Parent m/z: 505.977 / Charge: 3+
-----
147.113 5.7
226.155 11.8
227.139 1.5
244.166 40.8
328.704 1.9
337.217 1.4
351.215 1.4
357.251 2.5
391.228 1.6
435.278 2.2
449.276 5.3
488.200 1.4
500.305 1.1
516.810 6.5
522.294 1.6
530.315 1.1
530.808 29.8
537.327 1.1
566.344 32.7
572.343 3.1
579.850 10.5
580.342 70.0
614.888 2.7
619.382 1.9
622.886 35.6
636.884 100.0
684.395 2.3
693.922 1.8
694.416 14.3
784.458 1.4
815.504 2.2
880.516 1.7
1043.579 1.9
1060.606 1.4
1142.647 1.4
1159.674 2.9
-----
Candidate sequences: {"IRRQFPVYVLPK": 0.99}
Mods: none
Backbone bonds with an ion: 6 of 11
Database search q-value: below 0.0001
Neutral mass: 1514.909 Da
Peak annotations: 147.113 = y1; 226.155 = y2-H2O; 227.139 = y2-NH3; 244.166 = y2; 351.215 = b5²⁺; 357.251 = y3; 391.228 = b6-NH3²⁺; 449.276 = b7²⁺; 500.305 = prec-NH3³⁺; 522.294 = b8-NH3²⁺; 530.808 = b8²⁺; 537.327 = b4-NH3; 572.343 = internal PVYVL; 580.342 = b9²⁺; 619.382 = y5; 636.884 = b10²⁺; 684.395 = b5-NH3; 815.504 = y7; 880.516 = b7-NH3; 1043.579 = b8-NH3; 1060.606 = b8; 1142.647 = b9-NH3; 1159.674 = b9

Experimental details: Organisms in this study: Homo sapiens and Mus musculus. The sample was digested using trypsin. Fragmentation by HCD; spectra measured on Orbitrap Fusion Lumos.